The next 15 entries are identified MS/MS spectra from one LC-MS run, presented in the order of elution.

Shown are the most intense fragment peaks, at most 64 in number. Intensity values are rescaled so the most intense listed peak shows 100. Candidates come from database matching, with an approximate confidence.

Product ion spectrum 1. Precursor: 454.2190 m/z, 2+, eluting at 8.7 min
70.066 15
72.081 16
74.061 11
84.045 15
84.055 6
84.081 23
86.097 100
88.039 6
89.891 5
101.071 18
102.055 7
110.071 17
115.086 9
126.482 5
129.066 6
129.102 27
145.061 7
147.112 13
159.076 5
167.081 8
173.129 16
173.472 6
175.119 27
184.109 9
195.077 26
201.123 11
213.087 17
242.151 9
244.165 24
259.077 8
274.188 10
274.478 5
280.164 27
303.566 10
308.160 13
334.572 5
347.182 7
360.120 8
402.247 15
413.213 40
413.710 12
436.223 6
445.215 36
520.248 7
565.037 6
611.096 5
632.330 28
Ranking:
1) QM[+15.9949]TEQVR - probable, 95%
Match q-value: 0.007; Order not fixed by the main ion series: Q1-M2, T3-E4
Fragment matches:
70.066 15 unassigned
72.081 16 V immonium
74.061 11 T immonium
84.045 15 E-H2O immonium
84.055 6 unassigned
84.081 23 unassigned
86.097 100 unassigned
88.039 6 unassigned
89.891 5 unassigned
101.071 18 a1
102.055 7 E immonium
110.071 17 unassigned
115.086 9 unassigned
126.482 5 unassigned
129.066 6 unassigned
129.102 27 unassigned
145.061 7 unassigned
147.112 13 unassigned
159.076 5 unassigned
167.081 8 unassigned
173.129 16 unassigned
173.472 6 unassigned
175.119 27 y1
184.109 9 unassigned
195.077 26 unassigned
201.123 11 unassigned
213.087 17 unassigned
242.151 9 unassigned
244.165 24 unassigned
259.077 8 b2-NH3
274.188 10 y2
274.478 5 unassigned
280.164 27 unassigned
303.566 10 unassigned
308.160 13 y5-NH3^2
334.572 5 unassigned
347.182 7 unassigned
360.120 8 b3-NH3
402.247 15 y3
413.213 40 unassigned
413.710 12 unassigned
436.223 6 unassigned
445.215 36 p-H2O^2
520.248 7 unassigned
565.037 6 unassigned
611.096 5 unassigned
632.330 28 y5

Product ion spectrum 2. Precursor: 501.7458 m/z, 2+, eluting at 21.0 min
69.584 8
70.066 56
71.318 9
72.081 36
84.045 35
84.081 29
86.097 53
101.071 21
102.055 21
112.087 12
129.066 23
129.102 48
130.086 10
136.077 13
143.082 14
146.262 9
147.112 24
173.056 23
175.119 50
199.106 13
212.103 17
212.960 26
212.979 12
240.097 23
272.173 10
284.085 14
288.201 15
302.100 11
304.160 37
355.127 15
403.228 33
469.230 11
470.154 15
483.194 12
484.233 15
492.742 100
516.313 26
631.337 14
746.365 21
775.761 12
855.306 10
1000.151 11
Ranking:
1) QQDDLVER - secure, 99%
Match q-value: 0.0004; Order not fixed by the main ion series: none
Fragment matches:
69.584 8 unassigned
70.066 56 unassigned
71.318 9 unassigned
72.081 36 V immonium
84.045 35 E-H2O immonium
84.081 29 unassigned
86.097 53 L/I immonium
101.071 21 a1
102.055 21 E immonium
112.087 12 R-NH3 immonium
129.066 23 unassigned
129.102 48 unassigned
130.086 10 unassigned
136.077 13 unassigned
143.082 14 unassigned
146.262 9 unassigned
147.112 24 unassigned
173.056 23 unassigned
175.119 50 y1
199.106 13 unassigned
212.103 17 unassigned
212.960 26 unassigned
212.979 12 unassigned
240.097 23 b2-NH3
272.173 10 unassigned
284.085 14 unassigned
288.201 15 unassigned
302.100 11 unassigned
304.160 37 y2
355.127 15 b3-NH3
403.228 33 y3
469.230 11 unassigned
470.154 15 b4-NH3
483.194 12 unassigned
484.233 15 unassigned
492.742 100 p-H2O^2
516.313 26 y4
631.337 14 y5
746.365 21 y6
775.761 12 unassigned
855.306 10 unassigned
1000.151 11 unassigned

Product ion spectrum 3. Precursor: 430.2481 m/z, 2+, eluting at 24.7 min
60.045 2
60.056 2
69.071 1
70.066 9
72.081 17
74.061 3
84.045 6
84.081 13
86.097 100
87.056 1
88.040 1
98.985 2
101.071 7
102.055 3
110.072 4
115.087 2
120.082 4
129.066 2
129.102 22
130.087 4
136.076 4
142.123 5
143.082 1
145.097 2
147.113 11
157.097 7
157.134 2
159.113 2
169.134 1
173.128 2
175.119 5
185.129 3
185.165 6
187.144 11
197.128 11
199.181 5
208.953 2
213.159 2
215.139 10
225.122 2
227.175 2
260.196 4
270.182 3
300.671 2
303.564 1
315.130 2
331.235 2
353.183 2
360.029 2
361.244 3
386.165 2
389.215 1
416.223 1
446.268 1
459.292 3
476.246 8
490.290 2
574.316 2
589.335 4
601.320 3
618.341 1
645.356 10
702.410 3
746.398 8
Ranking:
1) ITADQALK - secure, 99%
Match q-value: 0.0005; Order not fixed by the main ion series: none
Fragment matches:
60.045 2 unassigned
60.056 2 unassigned
69.071 1 unassigned
70.066 9 unassigned
72.081 17 unassigned
74.061 3 T immonium
84.045 6 Q-NH3 immonium
84.081 13 K-NH3 immonium
86.097 100 L/I immonium
87.056 1 unassigned
88.040 1 D immonium
98.985 2 unassigned
101.071 7 Q immonium
102.055 3 unassigned
110.072 4 unassigned
115.087 2 unassigned
120.082 4 unassigned
129.066 2 unassigned
129.102 22 y1-H2O
130.087 4 y1-NH3
136.076 4 unassigned
142.123 5 unassigned
143.082 1 unassigned
145.097 2 unassigned
147.113 11 y1
157.097 7 unassigned
157.134 2 AL-CO internal
159.113 2 unassigned
169.134 1 unassigned
173.128 2 unassigned
175.119 5 unassigned
185.129 3 AL internal
185.165 6 unassigned
187.144 11 a2
197.128 11 b2-H2O
199.181 5 unassigned
208.953 2 unassigned
213.159 2 unassigned
215.139 10 b2
225.122 2 unassigned
227.175 2 unassigned
260.196 4 y2
270.182 3 unassigned
300.671 2 unassigned
303.564 1 unassigned
315.130 2 ADQ internal
331.235 2 y3
353.183 2 unassigned
360.029 2 unassigned
361.244 3 unassigned
386.165 2 ADQA internal
389.215 1 unassigned
416.223 1 unassigned
446.268 1 unassigned
459.292 3 y4
476.246 8 unassigned
490.290 2 unassigned
574.316 2 y5
589.335 4 unassigned
601.320 3 unassigned
618.341 1 unassigned
645.356 10 y6
702.410 3 unassigned
746.398 8 y7

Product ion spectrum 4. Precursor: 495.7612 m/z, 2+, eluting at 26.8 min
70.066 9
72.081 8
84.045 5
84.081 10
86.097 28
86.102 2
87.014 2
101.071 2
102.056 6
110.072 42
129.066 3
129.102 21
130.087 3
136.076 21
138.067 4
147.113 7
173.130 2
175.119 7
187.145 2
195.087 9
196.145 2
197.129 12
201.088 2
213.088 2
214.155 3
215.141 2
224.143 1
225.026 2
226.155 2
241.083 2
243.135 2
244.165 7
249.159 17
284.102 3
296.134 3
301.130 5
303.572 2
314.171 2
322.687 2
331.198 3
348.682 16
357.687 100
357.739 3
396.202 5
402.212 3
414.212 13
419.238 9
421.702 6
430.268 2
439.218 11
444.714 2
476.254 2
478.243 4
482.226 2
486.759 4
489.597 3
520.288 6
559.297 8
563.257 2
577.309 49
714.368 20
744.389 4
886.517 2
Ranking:
1) LYHGTPFR - secure, 99%
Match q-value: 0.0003; Order not fixed by the main ion series: P6-F7
Fragment matches:
70.066 9 P immonium
72.081 8 unassigned
84.045 5 unassigned
84.081 10 unassigned
86.097 28 L/I immonium
86.102 2 unassigned
87.014 2 unassigned
101.071 2 unassigned
102.056 6 unassigned
110.072 42 H immonium
129.066 3 unassigned
129.102 21 unassigned
130.087 3 unassigned
136.076 21 Y immonium
138.067 4 unassigned
147.113 7 unassigned
173.130 2 unassigned
175.119 7 y1
187.145 2 unassigned
195.087 9 HG internal
196.145 2 unassigned
197.129 12 unassigned
201.088 2 unassigned
213.088 2 unassigned
214.155 3 unassigned
215.141 2 unassigned
224.143 1 unassigned
225.026 2 unassigned
226.155 2 unassigned
241.083 2 unassigned
243.135 2 unassigned
244.165 7 unassigned
249.159 17 a2
284.102 3 unassigned
296.134 3 HGT internal
301.130 5 YH internal
303.572 2 unassigned
314.171 2 unassigned
322.687 2 unassigned
331.198 3 unassigned
348.682 16 y6-H2O^2
357.687 100 y6^2
357.739 3 unassigned
396.202 5 b3-H2O
402.212 3 y3-NH3
414.212 13 b3
419.238 9 y3
421.702 6 unassigned
430.268 2 unassigned
439.218 11 y7^2
444.714 2 unassigned
476.254 2 unassigned
478.243 4 unassigned
482.226 2 unassigned
486.759 4 p-H2O^2
489.597 3 unassigned
520.288 6 y4
559.297 8 y5-H2O
563.257 2 unassigned
577.309 49 y5
714.368 20 y6
744.389 4 unassigned
886.517 2 unassigned

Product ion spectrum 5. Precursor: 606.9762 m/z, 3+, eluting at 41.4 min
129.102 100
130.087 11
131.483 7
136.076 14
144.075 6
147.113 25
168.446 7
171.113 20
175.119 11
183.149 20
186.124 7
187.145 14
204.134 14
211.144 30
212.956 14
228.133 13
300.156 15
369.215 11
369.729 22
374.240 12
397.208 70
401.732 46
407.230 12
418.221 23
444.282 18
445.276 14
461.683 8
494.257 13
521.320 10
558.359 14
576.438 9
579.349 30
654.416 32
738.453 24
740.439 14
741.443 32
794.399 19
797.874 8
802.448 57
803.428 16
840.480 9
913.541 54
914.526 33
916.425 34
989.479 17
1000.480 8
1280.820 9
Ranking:
1) NFRPGTENTPM[+15.9949]IAGLGK - secure, 99%
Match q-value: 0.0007; Order not fixed by the main ion series: N1-R3, P4-N8, P10-M11, G14-L15
Fragment matches:
129.102 100 y1-H2O
130.087 11 y1-NH3
131.483 7 unassigned
136.076 14 unassigned
144.075 6 unassigned
147.113 25 y1
168.446 7 unassigned
171.113 20 unassigned
175.119 11 unassigned
183.149 20 unassigned
186.124 7 y2-H2O
187.145 14 unassigned
204.134 14 y2
211.144 30 unassigned
212.956 14 unassigned
228.133 13 GLG internal
300.156 15 unassigned
369.215 11 unassigned
369.729 22 y8-CH4SO^2
374.240 12 y4
397.208 70 unassigned
401.732 46 y8^2
407.230 12 unassigned
418.221 23 b3
444.282 18 unassigned
445.276 14 y5
461.683 8 unassigned
494.257 13 unassigned
521.320 10 unassigned
558.359 14 y6
576.438 9 unassigned
579.349 30 unassigned
654.416 32 unassigned
738.453 24 y8-CH4SO
740.439 14 unassigned
741.443 32 unassigned
794.399 19 unassigned
797.874 8 unassigned
802.448 57 y8
803.428 16 unassigned
840.480 9 unassigned
913.541 54 unassigned
914.526 33 unassigned
916.425 34 b8
989.479 17 unassigned
1000.480 8 unassigned
1280.820 9 unassigned

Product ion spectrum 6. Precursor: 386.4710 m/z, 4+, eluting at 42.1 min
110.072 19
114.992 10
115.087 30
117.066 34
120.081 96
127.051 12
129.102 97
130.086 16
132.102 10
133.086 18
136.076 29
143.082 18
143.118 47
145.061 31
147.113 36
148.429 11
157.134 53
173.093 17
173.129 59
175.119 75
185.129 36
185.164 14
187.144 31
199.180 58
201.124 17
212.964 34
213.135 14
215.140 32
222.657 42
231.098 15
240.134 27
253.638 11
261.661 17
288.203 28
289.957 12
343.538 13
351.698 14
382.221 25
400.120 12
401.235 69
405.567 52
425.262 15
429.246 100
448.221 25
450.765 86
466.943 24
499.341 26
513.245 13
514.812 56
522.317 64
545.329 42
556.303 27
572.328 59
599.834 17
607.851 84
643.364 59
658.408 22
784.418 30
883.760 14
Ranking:
1) GSLAADKVVEEIRR - secure, 99%
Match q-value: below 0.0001; Order not fixed by the main ion series: G1-S2, I12-R13
Fragment matches:
110.072 19 unassigned
114.992 10 unassigned
115.087 30 AA-CO internal
117.066 34 a2
120.081 96 unassigned
127.051 12 b2-H2O
129.102 97 unassigned
130.086 16 unassigned
132.102 10 unassigned
133.086 18 unassigned
136.076 29 unassigned
143.082 18 AA internal
143.118 47 unassigned
145.061 31 b2
147.113 36 unassigned
148.429 11 unassigned
157.134 53 LA-CO internal
173.093 17 unassigned
173.129 59 SL-CO internal
175.119 75 y1
185.129 36 LA internal
185.164 14 unassigned
187.144 31 unassigned
199.180 58 unassigned
201.124 17 SL internal
212.964 34 unassigned
213.135 14 unassigned
215.140 32 unassigned
222.657 42 y3^2
231.098 15 unassigned
240.134 27 b3-H2O
253.638 11 unassigned
261.661 17 unassigned
288.203 28 unassigned
289.957 12 unassigned
343.538 13 unassigned
351.698 14 y5^2
382.221 25 p-NH3^4
400.120 12 unassigned
401.235 69 y6^2
405.567 52 y10^3
425.262 15 unassigned
429.246 100 y11^3
448.221 25 unassigned
450.765 86 y7^2
466.943 24 y12^3
499.341 26 unassigned
513.245 13 unassigned
514.812 56 y8^2
522.317 64 unassigned
545.329 42 unassigned
556.303 27 unassigned
572.328 59 y9^2
599.834 17 unassigned
607.851 84 y10^2
643.364 59 y11^2
658.408 22 unassigned
784.418 30 unassigned
883.760 14 unassigned

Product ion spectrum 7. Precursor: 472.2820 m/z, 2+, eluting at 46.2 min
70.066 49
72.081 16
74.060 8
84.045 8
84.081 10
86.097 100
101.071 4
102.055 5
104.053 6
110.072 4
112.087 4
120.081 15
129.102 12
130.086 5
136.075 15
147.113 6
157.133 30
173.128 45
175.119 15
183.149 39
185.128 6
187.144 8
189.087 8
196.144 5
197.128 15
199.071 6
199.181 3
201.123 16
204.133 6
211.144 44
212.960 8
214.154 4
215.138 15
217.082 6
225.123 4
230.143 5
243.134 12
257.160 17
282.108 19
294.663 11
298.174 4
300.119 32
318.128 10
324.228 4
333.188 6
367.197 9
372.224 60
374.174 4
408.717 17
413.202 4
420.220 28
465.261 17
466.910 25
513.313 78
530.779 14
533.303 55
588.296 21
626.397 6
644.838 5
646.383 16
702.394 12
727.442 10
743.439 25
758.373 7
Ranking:
1) SLPLISASR - secure, 99%
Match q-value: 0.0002; Order not fixed by the main ion series: S1-L2, A7-S8
Fragment matches:
70.066 49 P immonium
72.081 16 unassigned
74.060 8 unassigned
84.045 8 unassigned
84.081 10 unassigned
86.097 100 L/I immonium
101.071 4 unassigned
102.055 5 unassigned
104.053 6 unassigned
110.072 4 unassigned
112.087 4 R-NH3 immonium
120.081 15 unassigned
129.102 12 unassigned
130.086 5 unassigned
136.075 15 unassigned
147.113 6 unassigned
157.133 30 unassigned
173.128 45 a2
175.119 15 y1
183.149 39 unassigned
185.128 6 unassigned
187.144 8 unassigned
189.087 8 unassigned
196.144 5 unassigned
197.128 15 unassigned
199.071 6 unassigned
199.181 3 unassigned
201.123 16 b2
204.133 6 unassigned
211.144 44 unassigned
212.960 8 unassigned
214.154 4 unassigned
215.138 15 unassigned
217.082 6 unassigned
225.123 4 unassigned
230.143 5 unassigned
243.134 12 unassigned
257.160 17 unassigned
282.108 19 unassigned
294.663 11 unassigned
298.174 4 b3
300.119 32 unassigned
318.128 10 unassigned
324.228 4 LPL internal
333.188 6 y3
367.197 9 unassigned
372.224 60 y7^2
374.174 4 unassigned
408.717 17 unassigned
413.202 4 unassigned
420.220 28 y4
465.261 17 unassigned
466.910 25 unassigned
513.313 78 unassigned
530.779 14 unassigned
533.303 55 y5
588.296 21 unassigned
626.397 6 unassigned
644.838 5 unassigned
646.383 16 y6
702.394 12 unassigned
727.442 10 unassigned
743.439 25 y7
758.373 7 unassigned
Another precursor seems to contribute: DTTLPALGR [z=2] - b2 217.08, b3 318.13, y5 513.31, y6 626.40, y7 727.44

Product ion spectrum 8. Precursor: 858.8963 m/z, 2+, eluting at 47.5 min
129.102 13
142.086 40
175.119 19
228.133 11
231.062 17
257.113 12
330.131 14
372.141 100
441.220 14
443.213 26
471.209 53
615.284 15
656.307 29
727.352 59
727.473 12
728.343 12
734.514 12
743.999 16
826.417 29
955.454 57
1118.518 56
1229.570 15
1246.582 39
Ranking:
1) [+42.0106]-VDDVQYEVASQHER - secure, 99%
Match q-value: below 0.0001; Order not fixed by the main ion series: S10-Q11, H12-E13
Fragment matches:
129.102 13 unassigned
142.086 40 b1
175.119 19 y1
228.133 11 VQ internal
231.062 17 DD internal
257.113 12 b2
330.131 14 DDV internal
372.141 100 b3
441.220 14 y3
443.213 26 a4
471.209 53 b4
615.284 15 y10-NH3^2
656.307 29 y5
727.352 59 y6
727.473 12 unassigned
728.343 12 unassigned
734.514 12 unassigned
743.999 16 unassigned
826.417 29 y7
955.454 57 y8
1118.518 56 y9
1229.570 15 unassigned
1246.582 39 y10

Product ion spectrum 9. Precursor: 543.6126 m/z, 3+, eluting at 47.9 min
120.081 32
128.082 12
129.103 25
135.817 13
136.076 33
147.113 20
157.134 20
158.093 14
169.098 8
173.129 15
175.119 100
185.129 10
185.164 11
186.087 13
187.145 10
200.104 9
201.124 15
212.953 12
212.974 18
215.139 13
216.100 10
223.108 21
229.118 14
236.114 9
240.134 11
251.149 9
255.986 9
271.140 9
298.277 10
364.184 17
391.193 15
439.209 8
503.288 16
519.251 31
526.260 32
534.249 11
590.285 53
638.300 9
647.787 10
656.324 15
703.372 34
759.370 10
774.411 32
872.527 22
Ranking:
1) VQDLEAAQALAQSER - secure, 99%
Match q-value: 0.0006; Order not fixed by the main ion series: V1-A6, A7-Q8, S13-E14
Fragment matches:
120.081 32 unassigned
128.082 12 unassigned
129.103 25 unassigned
135.817 13 unassigned
136.076 33 unassigned
147.113 20 unassigned
157.134 20 unassigned
158.093 14 y1-NH3
169.098 8 unassigned
173.129 15 unassigned
175.119 100 y1
185.129 10 unassigned
185.164 11 unassigned
186.087 13 unassigned
187.145 10 unassigned
200.104 9 unassigned
201.124 15 unassigned
212.953 12 unassigned
212.974 18 unassigned
215.139 13 unassigned
216.100 10 unassigned
223.108 21 unassigned
229.118 14 unassigned
236.114 9 unassigned
240.134 11 unassigned
251.149 9 unassigned
255.986 9 unassigned
271.140 9 AAQ internal
298.277 10 unassigned
364.184 17 unassigned
391.193 15 y3
439.209 8 unassigned
503.288 16 unassigned
519.251 31 y4
526.260 32 unassigned
534.249 11 unassigned
590.285 53 y5
638.300 9 unassigned
647.787 10 unassigned
656.324 15 b6
703.372 34 y6
759.370 10 unassigned
774.411 32 y7
872.527 22 unassigned

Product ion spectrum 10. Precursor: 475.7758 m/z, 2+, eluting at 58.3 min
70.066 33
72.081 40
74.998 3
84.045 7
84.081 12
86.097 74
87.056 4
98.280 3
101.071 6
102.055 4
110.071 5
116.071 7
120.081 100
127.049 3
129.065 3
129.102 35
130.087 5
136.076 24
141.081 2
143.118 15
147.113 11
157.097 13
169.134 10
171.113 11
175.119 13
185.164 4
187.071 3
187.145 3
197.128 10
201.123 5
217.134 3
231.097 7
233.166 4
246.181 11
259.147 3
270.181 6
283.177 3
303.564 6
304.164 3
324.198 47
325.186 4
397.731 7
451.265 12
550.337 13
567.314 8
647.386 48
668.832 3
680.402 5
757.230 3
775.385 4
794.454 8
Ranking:
1) GVFPVLYR - secure, 99%
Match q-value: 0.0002; Order not fixed by the main ion series: G1-V2, L6-Y7
Fragment matches:
70.066 33 P immonium
72.081 40 V immonium
74.998 3 unassigned
84.045 7 unassigned
84.081 12 unassigned
86.097 74 L/I immonium
87.056 4 unassigned
98.280 3 unassigned
101.071 6 unassigned
102.055 4 unassigned
110.071 5 unassigned
116.071 7 unassigned
120.081 100 F immonium
127.049 3 unassigned
129.065 3 unassigned
129.102 35 a2
130.087 5 unassigned
136.076 24 Y immonium
141.081 2 unassigned
143.118 15 unassigned
147.113 11 unassigned
157.097 13 b2
169.134 10 PV-CO internal
171.113 11 unassigned
175.119 13 y1
185.164 4 unassigned
187.071 3 unassigned
187.145 3 unassigned
197.128 10 PV internal
201.123 5 unassigned
217.134 3 unassigned
231.097 7 unassigned
233.166 4 unassigned
246.181 11 unassigned
259.147 3 unassigned
270.181 6 unassigned
283.177 3 unassigned
303.564 6 unassigned
304.164 3 b3
324.198 47 y5^2
325.186 4 unassigned
397.731 7 y6^2
451.265 12 y3
550.337 13 y4
567.314 8 unassigned
647.386 48 y5
668.832 3 unassigned
680.402 5 unassigned
757.230 3 unassigned
775.385 4 unassigned
794.454 8 y6

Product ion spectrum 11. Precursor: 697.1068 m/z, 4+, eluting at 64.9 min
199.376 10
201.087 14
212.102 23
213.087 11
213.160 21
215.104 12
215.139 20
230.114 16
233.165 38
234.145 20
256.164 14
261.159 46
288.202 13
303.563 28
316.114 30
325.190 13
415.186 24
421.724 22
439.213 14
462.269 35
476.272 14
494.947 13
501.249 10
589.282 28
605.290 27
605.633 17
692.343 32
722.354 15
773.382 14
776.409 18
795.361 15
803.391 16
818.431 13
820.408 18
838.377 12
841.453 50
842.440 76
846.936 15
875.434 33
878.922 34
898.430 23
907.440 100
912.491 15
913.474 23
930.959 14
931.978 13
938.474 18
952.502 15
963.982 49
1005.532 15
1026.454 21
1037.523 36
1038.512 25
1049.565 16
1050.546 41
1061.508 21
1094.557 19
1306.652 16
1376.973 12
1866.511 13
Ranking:
1) LAAEDVIFIGPDTHAIQAM[+15.9949]GDKIESK - probable, 90%
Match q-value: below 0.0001; Order not fixed by the main ion series: L1-A3, E4-I7, P11-T13, A15-A18, G20-K22, I23-E24, S25-K26
Fragment matches:
199.376 10 unassigned
201.087 14 unassigned
212.102 23 unassigned
213.087 11 unassigned
213.160 21 unassigned
215.104 12 unassigned
215.139 20 unassigned
230.114 16 unassigned
233.165 38 unassigned
234.145 20 y2
256.164 14 b3
261.159 46 unassigned
288.202 13 unassigned
303.563 28 unassigned
316.114 30 AED internal
325.190 13 unassigned
415.186 24 unassigned
421.724 22 unassigned
439.213 14 unassigned
462.269 35 unassigned
476.272 14 y4
494.947 13 unassigned
501.249 10 unassigned
589.282 28 unassigned
605.290 27 y17^3
605.633 17 unassigned
692.343 32 unassigned
722.354 15 y13^2
773.382 14 unassigned
776.409 18 y7
795.361 15 unassigned
803.391 16 unassigned
818.431 13 unassigned
820.408 18 unassigned
838.377 12 unassigned
841.453 50 b8-H2O
842.440 76 unassigned
846.936 15 unassigned
875.434 33 y17-CH4SO^2
878.922 34 y16^2
898.430 23 y17-H2O^2
907.440 100 y17^2
912.491 15 unassigned
913.474 23 unassigned
930.959 14 unassigned
931.978 13 b18^2
938.474 18 unassigned
952.502 15 unassigned
963.982 49 y18^2
1005.532 15 unassigned
1026.454 21 unassigned
1037.523 36 y19^2
1038.512 25 unassigned
1049.565 16 unassigned
1050.546 41 unassigned
1061.508 21 unassigned
1094.557 19 unassigned
1306.652 16 y12
1376.973 12 unassigned
1866.511 13 unassigned

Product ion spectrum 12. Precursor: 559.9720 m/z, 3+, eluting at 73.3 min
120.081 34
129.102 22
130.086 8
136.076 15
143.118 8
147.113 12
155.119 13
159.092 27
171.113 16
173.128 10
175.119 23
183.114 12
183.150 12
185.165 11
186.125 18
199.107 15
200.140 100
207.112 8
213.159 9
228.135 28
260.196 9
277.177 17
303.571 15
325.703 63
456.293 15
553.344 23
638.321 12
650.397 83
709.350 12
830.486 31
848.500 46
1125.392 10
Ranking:
1) NILDTSWPTPPPALR - probable, 90%
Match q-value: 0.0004; Order not fixed by the main ion series: N1-I2, L3-W7, P8-T9, P12-L14
Fragment matches:
120.081 34 unassigned
129.102 22 unassigned
130.086 8 unassigned
136.076 15 unassigned
143.118 8 unassigned
147.113 12 unassigned
155.119 13 unassigned
159.092 27 W immonium
171.113 16 PT-CO internal
173.128 10 unassigned
175.119 23 y1
183.114 12 unassigned
183.150 12 unassigned
185.165 11 unassigned
186.125 18 unassigned
199.107 15 PT internal
200.140 100 a2
207.112 8 unassigned
213.159 9 unassigned
228.135 28 b2
260.196 9 unassigned
277.177 17 y5^2
303.571 15 unassigned
325.703 63 y6^2
456.293 15 y4
553.344 23 y5
638.321 12 unassigned
650.397 83 y6
709.350 12 unassigned
830.486 31 y8-H2O
848.500 46 y8
1125.392 10 unassigned

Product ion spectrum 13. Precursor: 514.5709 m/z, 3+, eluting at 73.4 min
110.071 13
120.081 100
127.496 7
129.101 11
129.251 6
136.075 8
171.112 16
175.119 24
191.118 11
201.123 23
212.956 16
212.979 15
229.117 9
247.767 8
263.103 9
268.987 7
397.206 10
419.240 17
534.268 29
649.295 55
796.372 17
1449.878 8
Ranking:
1) VM[+15.9949]EGLEAFDDLMR - probable, 90%
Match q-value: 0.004; Order not fixed by the main ion series: V1-A7, L11-M12
Fragment matches:
110.071 13 unassigned
120.081 100 F immonium
127.496 7 unassigned
129.101 11 unassigned
129.251 6 unassigned
136.075 8 unassigned
171.112 16 GL internal
175.119 24 y1
191.118 11 unassigned
201.123 23 DL-CO internal
212.956 16 unassigned
212.979 15 unassigned
229.117 9 DL internal
247.767 8 unassigned
263.103 9 FD internal
268.987 7 unassigned
397.206 10 unassigned
419.240 17 y3
534.268 29 y4
649.295 55 y5
796.372 17 y6
1449.878 8 unassigned

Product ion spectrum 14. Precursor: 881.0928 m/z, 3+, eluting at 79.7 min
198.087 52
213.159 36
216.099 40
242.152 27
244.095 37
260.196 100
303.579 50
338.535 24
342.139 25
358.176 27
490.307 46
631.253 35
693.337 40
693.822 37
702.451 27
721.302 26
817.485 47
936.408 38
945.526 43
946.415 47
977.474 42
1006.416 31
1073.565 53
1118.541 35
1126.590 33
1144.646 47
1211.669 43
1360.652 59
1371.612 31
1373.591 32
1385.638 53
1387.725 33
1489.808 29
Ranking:
1) GSAM[+15.9949]QASPLM[+15.9949]FTDQAQQDVIMVLK - probable, 90%
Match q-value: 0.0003; Order not fixed by the main ion series: G1-A3, M4-M10, F11-T12, D13-Q14, A15-Q16, V19-I20, M21-V22, L23-K24
Fragment matches:
198.087 52 b3-H2O
213.159 36 unassigned
216.099 40 b3
242.152 27 unassigned
244.095 37 unassigned
260.196 100 y2
303.579 50 unassigned
338.535 24 unassigned
342.139 25 unassigned
358.176 27 unassigned
490.307 46 y4
631.253 35 b7-H2O
693.337 40 unassigned
693.822 37 unassigned
702.451 27 y6
721.302 26 unassigned
817.485 47 y7
936.408 38 unassigned
945.526 43 y8
946.415 47 unassigned
977.474 42 unassigned
1006.416 31 b10
1073.565 53 unassigned
1118.541 35 unassigned
1126.590 33 unassigned
1144.646 47 y10
1211.669 43 unassigned
1360.652 59 unassigned
1371.612 31 unassigned
1373.591 32 unassigned
1385.638 53 unassigned
1387.725 33 y12
1489.808 29 unassigned

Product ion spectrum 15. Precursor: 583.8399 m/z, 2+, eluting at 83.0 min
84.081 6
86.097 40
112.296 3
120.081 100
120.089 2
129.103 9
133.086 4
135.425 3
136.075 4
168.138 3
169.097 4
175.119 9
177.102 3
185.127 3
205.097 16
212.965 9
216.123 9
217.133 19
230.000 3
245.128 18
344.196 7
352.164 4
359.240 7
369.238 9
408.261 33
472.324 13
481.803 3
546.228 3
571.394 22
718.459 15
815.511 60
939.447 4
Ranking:
1) FGFPFVLALR - secure, 99%
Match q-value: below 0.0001; Order not fixed by the main ion series: F1-G2, A8-L9
Fragment matches:
84.081 6 unassigned
86.097 40 L/I immonium
112.296 3 unassigned
120.081 100 F immonium
120.089 2 unassigned
129.103 9 unassigned
133.086 4 unassigned
135.425 3 unassigned
136.075 4 unassigned
168.138 3 unassigned
169.097 4 unassigned
175.119 9 y1
177.102 3 a2
185.127 3 LA internal
205.097 16 b2
212.965 9 unassigned
216.123 9 unassigned
217.133 19 FP-CO internal
230.000 3 unassigned
245.128 18 FP internal
344.196 7 PFV internal
352.164 4 b3
359.240 7 y3
369.238 9 unassigned
408.261 33 y7^2
472.324 13 y4
481.803 3 unassigned
546.228 3 unassigned
571.394 22 y5
718.459 15 y6
815.511 60 y7
939.447 4 unassigned

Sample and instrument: The sample is from Bos taurus. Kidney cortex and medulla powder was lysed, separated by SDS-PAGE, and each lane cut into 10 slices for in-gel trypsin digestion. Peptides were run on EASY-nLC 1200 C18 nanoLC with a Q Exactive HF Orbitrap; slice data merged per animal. The sample: strain: German Holstein; material: kidney cortex and medulla; medium: total mixed ration, 15% crude protein. The proteins had been digested by trypsin. Instrument = Q Exactive HF.